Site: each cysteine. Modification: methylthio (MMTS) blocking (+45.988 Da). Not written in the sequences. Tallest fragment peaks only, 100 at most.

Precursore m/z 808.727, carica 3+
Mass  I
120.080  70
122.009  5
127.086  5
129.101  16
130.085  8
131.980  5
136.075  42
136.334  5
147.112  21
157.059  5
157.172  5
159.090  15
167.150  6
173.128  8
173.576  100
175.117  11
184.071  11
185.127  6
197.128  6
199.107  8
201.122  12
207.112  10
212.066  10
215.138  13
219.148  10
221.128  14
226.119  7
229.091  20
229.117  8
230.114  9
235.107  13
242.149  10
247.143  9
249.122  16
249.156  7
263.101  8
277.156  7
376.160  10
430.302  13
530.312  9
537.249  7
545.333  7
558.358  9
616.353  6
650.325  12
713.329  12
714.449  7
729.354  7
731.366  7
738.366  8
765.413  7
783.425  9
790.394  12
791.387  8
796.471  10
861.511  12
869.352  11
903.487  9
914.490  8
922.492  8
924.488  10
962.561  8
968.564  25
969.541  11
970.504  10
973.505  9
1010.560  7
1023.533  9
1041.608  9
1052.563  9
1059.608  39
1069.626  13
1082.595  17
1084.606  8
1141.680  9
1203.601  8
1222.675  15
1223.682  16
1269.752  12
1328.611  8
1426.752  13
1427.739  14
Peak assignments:
  147.112 y(1) +K
  558.358 y(5)
  714.449 y(7) +GV
  861.511 y(8) +F
  962.561 y(9) +T
  1059.608 y(10) +P
  530.312 y(10)^2
  247.143 b(2) +FV
  869.352 b(8)
  129.101 y(1)-H2O
  130.085 y(1)-NH3
  1041.608 y(10)-H2O
  219.148 a(2)
  120.080 immonium F
  136.075 immonium Y
Top candidate: FVYEGSADFSCLPTFGVIVAQK (strong)
Mods: only the fixed ones | Chemical formula: C112H166N24O32S2 | Calculated monoisotopic mass: 2423.1541 Da | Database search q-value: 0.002 | Protein's organism: Mus musculus | Observed mass: 2423.159 Da

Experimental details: In terms of species, the sample is from Mus musculus. Conditions of this sample: material: lacrimal gland; strain: NOR/LtJ (NOD-derived); health: Sjögren's disease model (dry eye); time: 38 weeks of age; extract: urea lysate, S-Trap tryptic digest. Digestion of the proteins employed trypsin. Instrument: Orbitrap Fusion ETD; fragmentation: HCD.